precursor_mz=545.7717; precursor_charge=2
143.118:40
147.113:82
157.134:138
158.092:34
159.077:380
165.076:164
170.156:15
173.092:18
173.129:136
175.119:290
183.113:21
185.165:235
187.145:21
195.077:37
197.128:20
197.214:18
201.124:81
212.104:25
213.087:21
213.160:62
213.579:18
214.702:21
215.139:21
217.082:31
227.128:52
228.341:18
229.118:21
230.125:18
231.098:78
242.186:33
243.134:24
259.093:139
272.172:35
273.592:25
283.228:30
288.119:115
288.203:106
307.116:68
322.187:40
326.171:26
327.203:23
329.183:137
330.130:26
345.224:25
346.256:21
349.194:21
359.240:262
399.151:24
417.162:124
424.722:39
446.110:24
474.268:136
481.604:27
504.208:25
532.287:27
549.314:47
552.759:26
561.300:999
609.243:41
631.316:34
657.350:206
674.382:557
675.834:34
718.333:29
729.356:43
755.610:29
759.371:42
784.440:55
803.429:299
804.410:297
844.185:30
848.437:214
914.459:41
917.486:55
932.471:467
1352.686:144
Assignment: SAEEISDAIR
Chance of being right: 0.99
Not ruled out: none found
Modifications: none
Monoisotopic mass: 1089.5302 Da
Precursor mass error: -1.3 ppm
Intensity explained: 61%
Order taken from the database: S1-A2
Matched peaks: 158.092 (y1-NH3) | 159.077 (b2) | 173.129 (int(IS-CO)) | 175.119 (y1) | 183.113 (int(IS-H2O)) | 201.124 (int(IS)) | 215.139 (int(EI-CO)) | 231.098 (int(EE-CO)) | 243.134 (int(EI)) | 259.093 (int(EE)) | 288.119 (b3) | 288.203 (y2) | 329.183 (y6-NH3²⁺) | 330.130 (int(AEE)) | 359.240 (y3) | 399.151 (b4-H2O) | 417.162 (b4) | 474.268 (y4) | 561.300 (y5) | 674.382 (y6) | 803.429 (y7) | 914.459 (y8-H2O) | 932.471 (y8)

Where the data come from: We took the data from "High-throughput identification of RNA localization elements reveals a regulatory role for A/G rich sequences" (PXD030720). Organism: Mus musculus. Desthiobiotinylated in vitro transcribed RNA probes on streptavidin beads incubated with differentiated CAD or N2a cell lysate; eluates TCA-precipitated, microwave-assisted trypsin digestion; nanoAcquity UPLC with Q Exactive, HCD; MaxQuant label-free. The sample: material: RNA pull-down eluate from differentiated neuronal cell lysate; extract: desthiobiotinylated RNA affinity purification. The proteins underwent trypsin digestion. Analysis was carried out on Q Exactive HF. Fragment peaks have been charge-reduced to 1+ wherever their charge could be determined.